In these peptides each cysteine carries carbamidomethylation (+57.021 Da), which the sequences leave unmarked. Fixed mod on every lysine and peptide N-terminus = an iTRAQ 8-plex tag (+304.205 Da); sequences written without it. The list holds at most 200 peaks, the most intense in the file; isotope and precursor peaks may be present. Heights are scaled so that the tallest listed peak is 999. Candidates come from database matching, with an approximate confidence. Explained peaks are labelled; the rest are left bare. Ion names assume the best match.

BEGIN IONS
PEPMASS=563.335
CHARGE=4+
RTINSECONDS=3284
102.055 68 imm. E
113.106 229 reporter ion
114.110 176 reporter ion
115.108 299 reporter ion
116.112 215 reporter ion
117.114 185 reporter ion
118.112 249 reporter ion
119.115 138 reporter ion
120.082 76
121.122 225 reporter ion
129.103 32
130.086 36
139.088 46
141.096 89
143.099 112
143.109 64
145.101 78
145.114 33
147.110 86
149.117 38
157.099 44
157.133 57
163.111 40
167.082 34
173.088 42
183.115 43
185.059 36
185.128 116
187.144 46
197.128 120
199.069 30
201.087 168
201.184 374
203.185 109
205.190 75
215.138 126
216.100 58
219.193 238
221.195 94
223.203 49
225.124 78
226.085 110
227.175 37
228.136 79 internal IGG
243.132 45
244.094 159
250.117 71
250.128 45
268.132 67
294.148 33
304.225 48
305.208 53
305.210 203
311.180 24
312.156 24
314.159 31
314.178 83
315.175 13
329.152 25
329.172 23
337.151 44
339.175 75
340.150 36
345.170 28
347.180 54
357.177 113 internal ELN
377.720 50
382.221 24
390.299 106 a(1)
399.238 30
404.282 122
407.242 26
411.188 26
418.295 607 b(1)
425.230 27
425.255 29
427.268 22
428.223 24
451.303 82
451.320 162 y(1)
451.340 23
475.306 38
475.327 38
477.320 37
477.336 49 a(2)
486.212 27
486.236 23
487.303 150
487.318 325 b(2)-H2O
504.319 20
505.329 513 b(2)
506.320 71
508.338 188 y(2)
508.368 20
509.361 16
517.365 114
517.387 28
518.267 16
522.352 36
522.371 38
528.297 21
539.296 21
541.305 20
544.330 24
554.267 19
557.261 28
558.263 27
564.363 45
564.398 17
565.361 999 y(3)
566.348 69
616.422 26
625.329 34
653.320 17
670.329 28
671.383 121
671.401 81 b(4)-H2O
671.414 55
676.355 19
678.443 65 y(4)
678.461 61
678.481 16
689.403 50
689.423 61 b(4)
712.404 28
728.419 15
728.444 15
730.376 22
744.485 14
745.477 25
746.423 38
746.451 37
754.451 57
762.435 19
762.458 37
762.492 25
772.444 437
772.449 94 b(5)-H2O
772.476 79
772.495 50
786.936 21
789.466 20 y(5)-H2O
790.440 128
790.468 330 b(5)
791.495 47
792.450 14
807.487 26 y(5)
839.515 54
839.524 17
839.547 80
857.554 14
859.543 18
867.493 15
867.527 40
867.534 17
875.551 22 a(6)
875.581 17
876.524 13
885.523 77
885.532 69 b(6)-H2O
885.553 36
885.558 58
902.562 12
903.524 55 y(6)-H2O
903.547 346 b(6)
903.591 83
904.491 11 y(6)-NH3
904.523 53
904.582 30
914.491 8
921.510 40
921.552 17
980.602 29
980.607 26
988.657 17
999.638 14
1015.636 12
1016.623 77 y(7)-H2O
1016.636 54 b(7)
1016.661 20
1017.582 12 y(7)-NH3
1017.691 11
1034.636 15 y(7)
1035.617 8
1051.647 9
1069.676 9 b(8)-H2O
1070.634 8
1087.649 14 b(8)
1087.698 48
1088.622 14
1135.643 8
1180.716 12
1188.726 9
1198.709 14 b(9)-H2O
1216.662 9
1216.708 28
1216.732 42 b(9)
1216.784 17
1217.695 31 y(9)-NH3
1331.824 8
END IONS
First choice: LSPSTLLAELNEIGGK, 0.99
Modifications: only the fixed ones | Molecular formula: C86[13C]14H172N24[15N]2O31 | Matched intensity: 44% | Backbone bonds with an ion: 13 of 15 | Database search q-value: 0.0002 | Residues whose order the peaks leave open: P3-S4, L10-N11

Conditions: organism=Arachis hypogaea. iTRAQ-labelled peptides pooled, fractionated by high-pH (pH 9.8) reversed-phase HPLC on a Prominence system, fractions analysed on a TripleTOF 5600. Experimental condition: run type: fraction series; material: shell; extract: high-pH reversed-phase peptide fraction; itraq channels: mixed treatment conditions. The peptides come from proteins digested with trypsin. The spectra were recorded on TripleTOF 5600.